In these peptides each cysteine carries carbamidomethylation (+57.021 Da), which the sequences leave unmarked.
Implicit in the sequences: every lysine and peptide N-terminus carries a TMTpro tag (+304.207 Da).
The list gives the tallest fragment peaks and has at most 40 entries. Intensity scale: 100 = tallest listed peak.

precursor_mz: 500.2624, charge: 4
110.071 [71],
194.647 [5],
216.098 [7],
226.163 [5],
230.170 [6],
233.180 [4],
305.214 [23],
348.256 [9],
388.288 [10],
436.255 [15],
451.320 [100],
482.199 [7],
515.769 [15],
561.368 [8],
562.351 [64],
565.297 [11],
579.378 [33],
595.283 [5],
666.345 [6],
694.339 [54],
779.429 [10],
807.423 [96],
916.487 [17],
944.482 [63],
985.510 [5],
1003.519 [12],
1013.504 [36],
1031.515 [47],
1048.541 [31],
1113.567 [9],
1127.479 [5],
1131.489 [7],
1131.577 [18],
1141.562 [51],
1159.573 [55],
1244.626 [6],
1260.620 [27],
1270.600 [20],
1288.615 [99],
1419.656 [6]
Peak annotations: 451.320 y1 +K, 226.163 y1++, 579.378 y2 +Q, 436.255 b1 +M, 565.297 b2 +E, 694.339 b3 +E, 807.423 b4 +L, 944.482 b5 +H, 1031.515 b6 +S, 1159.573 b7 +Q, 1288.615 b8 +E, 1419.656 b9 +M, 561.368 y2-H2O, 562.351 y2-NH3, 1013.504 b6-H2O, 1141.562 b7-H2O, 1270.600 b8-H2O, 666.345 a3, 779.429 a4, 916.487 a5, 1003.519 a6, 1131.577 a7, 1260.620 a8, 216.098 int. SQ, 482.199 int. HSQE, 110.071 imm H, 305.214 cleaved tag
Interpretation: MEELHSQEMQK
ID confidence: 0.99
PTMs: only the fixed ones
Molecular formula: C72[13C]14H142N18[15N]4O27S2
Precursor mass error: -0.1 ppm
Bond coverage: 10 of 10
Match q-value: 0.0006
Neutral mass: 1997.020 Da
Residues whose order the peaks leave open: none

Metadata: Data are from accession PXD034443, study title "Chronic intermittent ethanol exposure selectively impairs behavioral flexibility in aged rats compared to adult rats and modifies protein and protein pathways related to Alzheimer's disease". organism=Rattus norvegicus. Recorded for this sample: material: hippocampus; time: aged (70 weeks old at start); tmt mix: ethanol gavage and water gavage rats; fraction: 19. Protease used: trypsin. Mass spectrometer: Q Exactive HF.